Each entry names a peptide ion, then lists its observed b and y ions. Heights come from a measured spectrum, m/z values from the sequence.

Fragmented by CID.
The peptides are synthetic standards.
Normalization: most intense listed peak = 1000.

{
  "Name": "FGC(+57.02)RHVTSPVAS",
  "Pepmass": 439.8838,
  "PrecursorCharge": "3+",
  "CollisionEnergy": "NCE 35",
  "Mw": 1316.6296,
  "msms": [[177.087, 51, "y2"], [205.097, 1, "b2"], [261.118, 1, "b4 2+"], [276.155, 1, "y3"], [329.648, 11, "b5 2+"], [365.128, 10, "b3"], [373.208, 4, "y4"], [379.182, 28, "b6 2+"], [399.211, 2, "y8 2+"], [460.240, 1, "y5"], [473.222, 18, "b8 2+"], [477.262, 1, "y9 2+"], [521.229, 1, "b4"], [521.748, 18, "b9 2+"], [557.277, 51, "y10 2+"], [571.282, 1000, "b10 2+"], [606.801, 872, "b11 2+"], [658.288, 4, "b5"], [660.356, 1, "y7"], [757.356, 2, "b6"], [858.404, 1, "b7"], [945.436, 1, "b8"]]
}

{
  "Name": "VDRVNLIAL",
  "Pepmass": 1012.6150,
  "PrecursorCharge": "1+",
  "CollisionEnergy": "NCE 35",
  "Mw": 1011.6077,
  "msms": [[316.223, 1, "y3"], [371.204, 41, "b3"], [429.307, 1, "y4"], [470.272, 16, "b4"], [543.350, 1, "y5"], [584.315, 38, "b5"], [642.419, 1, "y6"], [697.399, 53, "b6"], [798.520, 1000, "y7"], [810.483, 116, "b7"], [881.520, 177, "b8"], [913.547, 16, "y8"]]
}

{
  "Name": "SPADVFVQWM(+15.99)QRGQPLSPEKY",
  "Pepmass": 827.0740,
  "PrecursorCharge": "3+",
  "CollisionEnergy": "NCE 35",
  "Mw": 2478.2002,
  "msms": [[256.129, 26, "b3"], [310.176, 56, "y2"], [312.155, 12, "y5 2+"], [371.156, 131, "b4"], [417.224, 14, "y7 2+"], [439.219, 22, "y3"], [470.225, 135, "b5"], [481.253, 32, "y8 2+"], [536.271, 194, "y4"], [617.293, 94, "b6"], [623.304, 107, "y5"], [651.844, 112, "y11 2+"], [716.361, 117, "b7"], [725.361, 203, "y12 2+"], [731.351, 55, "b12 2+"], [736.388, 658, "y6"], [759.862, 115, "b13 2+"], [818.401, 188, "y13 2+"], [833.440, 131, "y7"], [844.420, 54, "b8"], [872.417, 94, "b15 2+"], [882.430, 376, "y14 2+"], [928.959, 161, "b16 2+"], [931.965, 344, "y15 2+"], [961.499, 59, "y8"], [972.475, 250, "b17 2+"], [1005.499, 1000, "y16 2+"], [1018.520, 68, "y9"], [1021.002, 109, "b18 2+"], [1030.499, 72, "b9"], [1055.033, 288, "y17 2+"], [1085.523, 136, "b19 2+"], [1112.546, 500, "y18 2+"], [1148.065, 511, "y19 2+"], [1149.570, 545, "b20 2+"], [1174.621, 24, "y10"], [1177.535, 59, "b10"], [1196.591, 18, "y20 2+"], [1302.680, 6, "y11"], [1305.593, 12, "b11"], [1449.715, 5, "y12"], [1461.694, 11, "b12"], [1646.774, 22, "b14"], [1943.943, 1, "b17"]]
}

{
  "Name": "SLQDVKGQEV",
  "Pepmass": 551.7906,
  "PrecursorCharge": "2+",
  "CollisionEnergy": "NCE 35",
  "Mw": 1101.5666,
  "msms": [[201.123, 107, "b2"], [247.129, 66, "y2"], [329.182, 80, "b3"], [330.190, 11, "y6 2+"], [336.190, 1, "b6 2+"], [364.701, 1, "b7 2+"], [375.187, 8, "y3"], [428.730, 43, "b8 2+"], [432.209, 79, "y4"], [444.209, 127, "b4"], [451.733, 1000, "y8 2+"], [493.251, 635, "b9 2+"], [508.275, 40, "y9 2+"], [543.277, 288, "b5"], [560.304, 280, "y5"], [659.372, 129, "y6"], [671.372, 52, "b6"], [728.394, 19, "b7"], [774.399, 391, "y7"], [856.452, 265, "b8"], [902.458, 271, "y8"], [985.495, 93, "b9"], [1015.542, 1, "y9"]]
}

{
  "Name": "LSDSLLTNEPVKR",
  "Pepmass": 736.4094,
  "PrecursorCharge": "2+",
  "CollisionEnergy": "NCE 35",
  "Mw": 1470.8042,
  "msms": [[303.214, 33, "y2"], [316.150, 49, "b3"], [371.714, 9, "y6 2+"], [402.282, 15, "y3"], [403.182, 80, "b4"], [422.238, 21, "y7 2+"], [478.780, 83, "y8 2+"], [499.335, 516, "y4"], [516.266, 131, "b5"], [535.322, 40, "y9 2+"], [578.838, 429, "y10 2+"], [628.378, 184, "y5"], [629.350, 114, "b6"], [636.351, 242, "y11 2+"], [649.354, 8, "b12 2+"], [679.867, 204, "y12 2+"], [742.421, 189, "y6"], [843.468, 1000, "y7"], [844.441, 420, "b8"], [956.552, 758, "y8"], [973.484, 91, "b9"], [1069.636, 92, "y9"], [1070.536, 45, "b10"], [1156.668, 39, "y10"], [1169.605, 12, "b11"], [1271.695, 32, "y11"], [1297.700, 24, "b12"], [1358.727, 6, "y12"]]
}

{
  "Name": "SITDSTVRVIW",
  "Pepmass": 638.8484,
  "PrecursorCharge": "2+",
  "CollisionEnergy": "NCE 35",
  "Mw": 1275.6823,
  "msms": [[201.123, 31, "b2"], [205.097, 253, "y1"], [302.171, 22, "b3"], [318.181, 145, "y2"], [387.237, 4, "y6 2+"], [417.198, 58, "b4"], [417.250, 58, "y3"], [430.727, 69, "b8 2+"], [430.753, 69, "y7 2+"], [480.261, 330, "b9 2+"], [488.267, 5, "y8 2+"], [504.230, 26, "b5"], [536.803, 387, "b10 2+"], [538.790, 122, "y9 2+"], [573.351, 154, "y4"], [595.332, 9, "y10 2+"], [605.278, 35, "b6"], [672.419, 77, "y5"], [704.346, 26, "b7"], [773.467, 46, "y6"], [860.447, 188, "b8"], [860.499, 188, "y7"], [959.516, 441, "b9"], [975.526, 35, "y8"], [1072.600, 1000, "b10"], [1076.573, 116, "y9"]]
}

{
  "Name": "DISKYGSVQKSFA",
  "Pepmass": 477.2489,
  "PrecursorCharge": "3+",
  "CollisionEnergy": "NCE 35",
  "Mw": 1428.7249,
  "msms": [[229.118, 68, "b2"], [237.123, 2, "y2"], [290.658, 7, "y5 2+"], [304.158, 1, "b5 2+"], [316.150, 3, "b3"], [324.155, 2, "y3"], [340.192, 11, "y6 2+"], [376.185, 2, "b7 2+"], [383.708, 4, "y7 2+"], [425.719, 10, "b8 2+"], [444.245, 1, "b4"], [452.250, 12, "y4"], [489.748, 2, "b9 2+"], [493.751, 3, "y9 2+"], [553.796, 1, "b10 2+"], [557.798, 12, "y10 2+"], [580.309, 58, "y5"], [597.312, 6, "b11 2+"], [601.314, 1000, "y11 2+"], [607.309, 4, "b5"], [657.856, 2, "y12 2+"], [664.330, 4, "b6"], [670.846, 47, "b12 2+"], [679.377, 4, "y6"], [751.362, 11, "b7"], [766.409, 2, "y7"], [823.431, 1, "y8"], [850.430, 3, "b8"], [978.489, 1, "b9"], [986.494, 1, "y9"]]
}